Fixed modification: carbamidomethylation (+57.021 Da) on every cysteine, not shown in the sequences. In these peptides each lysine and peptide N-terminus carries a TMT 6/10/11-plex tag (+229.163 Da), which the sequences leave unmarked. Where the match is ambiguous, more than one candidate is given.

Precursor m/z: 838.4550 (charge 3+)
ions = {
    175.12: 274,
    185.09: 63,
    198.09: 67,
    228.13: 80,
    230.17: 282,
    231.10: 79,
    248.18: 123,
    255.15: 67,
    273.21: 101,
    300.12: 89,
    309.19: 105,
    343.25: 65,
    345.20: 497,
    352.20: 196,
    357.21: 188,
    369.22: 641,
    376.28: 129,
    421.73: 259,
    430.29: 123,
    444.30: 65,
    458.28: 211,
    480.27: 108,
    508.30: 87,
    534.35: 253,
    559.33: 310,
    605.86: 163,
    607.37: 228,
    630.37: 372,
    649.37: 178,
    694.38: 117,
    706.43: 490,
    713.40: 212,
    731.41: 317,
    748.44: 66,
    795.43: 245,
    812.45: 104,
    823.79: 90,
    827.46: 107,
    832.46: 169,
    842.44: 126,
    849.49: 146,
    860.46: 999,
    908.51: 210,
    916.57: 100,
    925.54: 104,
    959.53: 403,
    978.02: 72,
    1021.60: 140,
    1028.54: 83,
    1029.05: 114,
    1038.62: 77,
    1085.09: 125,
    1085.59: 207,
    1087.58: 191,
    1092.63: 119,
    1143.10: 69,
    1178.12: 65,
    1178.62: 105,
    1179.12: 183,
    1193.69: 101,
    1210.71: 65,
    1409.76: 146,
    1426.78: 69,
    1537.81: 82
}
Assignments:
175.12  y1
369.22  y3
812.45  y6
925.54  y7
1038.62  y8
1210.71  y10
605.86  y10++
1426.78  y12
827.46  y14++
978.02  y17++
1028.54  y18++
1085.09  y19++
345.20  b1
458.28  b2
559.33  b3
630.37  b4
731.41  b5
860.46  b6
959.53  b7
1087.58  b8
255.15  y2-NH3
352.20  y3-NH3
508.30  y4-NH3
694.38  y5-NH3
795.43  y6-NH3
908.51  y7-NH3
1021.60  y8-NH3
1092.63  y9-NH3
1193.69  y10-NH3
1409.76  y12-NH3
1537.81  y13-NH3
713.40  b5-H2O
842.44  b6-H2O
430.29  a2
832.46  prec-H2O+++
228.13  int. VQ
231.10  int. TE
230.17  whole tag
1029.05  y18++ 13C
1085.59  y19++ 13C
Likeliest peptide: DLTATEVQSETALLTWRPPR - very high
Monoisotopic mass: 2512.3488 Da
Backbone bonds with an ion: 14 of 19
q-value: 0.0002
Protein match: Tenascin (TNC, P24821)
Residues: 1892-1911
Taxon: Homo sapiens
Order not fixed by the main ion series: S9-E10, T11-A12, T15-R17

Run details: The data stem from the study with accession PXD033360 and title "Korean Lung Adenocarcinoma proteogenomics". The sample originates from Homo sapiens. Sample conditions: material: lung tissue; clinical group: never-smoker lung adenocarcinoma without EGFR or ALK alteration; extract: tryptic peptides, high-pH reversed-phase fraction, global proteome; fraction: 17. For digestion, trypsin was used. Instrument: Q Exactive, HCD.